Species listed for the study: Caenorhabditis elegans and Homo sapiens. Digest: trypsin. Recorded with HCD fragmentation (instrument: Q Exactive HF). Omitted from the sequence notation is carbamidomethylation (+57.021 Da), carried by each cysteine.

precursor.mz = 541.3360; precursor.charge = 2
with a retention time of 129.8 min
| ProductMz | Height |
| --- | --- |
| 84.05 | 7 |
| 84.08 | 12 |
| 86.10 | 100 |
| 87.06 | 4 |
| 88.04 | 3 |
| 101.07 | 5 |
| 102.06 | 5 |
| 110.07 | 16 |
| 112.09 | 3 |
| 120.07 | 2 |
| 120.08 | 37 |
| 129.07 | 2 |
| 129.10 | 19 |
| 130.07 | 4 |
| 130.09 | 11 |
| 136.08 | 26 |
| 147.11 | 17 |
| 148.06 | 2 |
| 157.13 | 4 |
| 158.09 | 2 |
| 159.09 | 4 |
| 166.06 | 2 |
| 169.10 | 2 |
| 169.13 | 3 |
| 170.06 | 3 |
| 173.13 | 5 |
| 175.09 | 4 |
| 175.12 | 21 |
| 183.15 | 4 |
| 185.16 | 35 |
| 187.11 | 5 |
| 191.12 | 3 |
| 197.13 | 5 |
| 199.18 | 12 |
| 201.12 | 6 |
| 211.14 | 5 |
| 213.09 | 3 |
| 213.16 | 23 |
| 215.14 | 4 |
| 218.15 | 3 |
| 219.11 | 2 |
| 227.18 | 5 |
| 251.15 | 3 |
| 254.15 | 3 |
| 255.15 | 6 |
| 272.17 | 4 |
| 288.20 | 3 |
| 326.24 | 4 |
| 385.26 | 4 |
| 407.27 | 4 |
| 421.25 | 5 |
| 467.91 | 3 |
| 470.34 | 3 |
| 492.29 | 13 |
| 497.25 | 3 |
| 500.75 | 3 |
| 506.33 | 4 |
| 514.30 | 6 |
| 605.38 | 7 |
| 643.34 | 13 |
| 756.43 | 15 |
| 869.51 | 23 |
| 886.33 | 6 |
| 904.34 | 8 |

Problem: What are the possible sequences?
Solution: VILLEELPR, probability 99%

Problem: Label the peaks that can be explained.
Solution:
86.10 → Imm-L/I
185.16 → a(2)
869.51 → y(7)
213.16 → b(2)
175.12 → y(1)
756.43 → y(6)
643.34 → y(5)
199.18 → IL-CO internal
84.05 → Imm-E-H2O
514.30 → y(4)
255.15 → y(2)-NH3
227.18 → IL internal
102.06 → Imm-E
211.14 → LP internal
272.17 → y(2)
326.24 → b(3)
183.15 → LP-CO internal
385.26 → y(3)
112.09 → Imm-R-NH3
158.09 → y(1)-NH3

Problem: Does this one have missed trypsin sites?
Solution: The peptide contains none.

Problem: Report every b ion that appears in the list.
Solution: b2 and b3.